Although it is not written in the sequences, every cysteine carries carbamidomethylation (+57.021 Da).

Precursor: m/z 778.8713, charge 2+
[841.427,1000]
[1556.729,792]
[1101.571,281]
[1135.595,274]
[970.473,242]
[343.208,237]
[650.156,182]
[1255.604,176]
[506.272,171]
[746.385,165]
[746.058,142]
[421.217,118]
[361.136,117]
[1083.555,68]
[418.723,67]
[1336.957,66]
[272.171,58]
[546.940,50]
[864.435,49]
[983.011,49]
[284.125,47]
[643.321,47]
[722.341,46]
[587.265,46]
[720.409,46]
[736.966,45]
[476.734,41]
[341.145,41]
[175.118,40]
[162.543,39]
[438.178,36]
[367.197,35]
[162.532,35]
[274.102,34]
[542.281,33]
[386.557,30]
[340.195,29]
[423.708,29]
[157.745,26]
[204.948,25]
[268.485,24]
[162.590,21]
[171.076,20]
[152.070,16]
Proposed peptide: (+42.01)-ASTGDLEPTHYPAR (prob. 0.99)
Modifications: acetylation on the N-terminus
Chemical formula: C67H101N19O24
Precursor error: +0.9 ppm
Matched intensity: 64%
From protein: Latexin isoform X1 (lxn, A0A6P6LAS1)
Position in protein: 47-60
Residues the ladder does not order: S2-T3, G4-D5, P8-T9, P12-A13
Ion assignments: 175.118 -> y1 | 274.102 -> internal-TGD | 284.125 -> b3-H2O | 341.145 -> b4-H2O | 343.208 -> y3 | 361.136 -> internal-STGD | 421.217 -> y7^2 | 476.734 -> y8-H2O^2 | 506.272 -> y4 | 542.281 -> y9^2 | 587.265 -> b6 | 643.321 -> y5 | 722.341 -> y13^2 | 841.427 -> y7 | 970.473 -> y8 | 1083.555 -> y9 | 1255.604 -> y11 | 1556.729 -> precursor

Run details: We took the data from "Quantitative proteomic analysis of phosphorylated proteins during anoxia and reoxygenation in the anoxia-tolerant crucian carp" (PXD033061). The specimen is from Carassius carassius. The sample: material: brain; extract: phosphopeptides (TiO2 enrichment). Protease used: trypsin. The mass spectrometer was Q Exactive.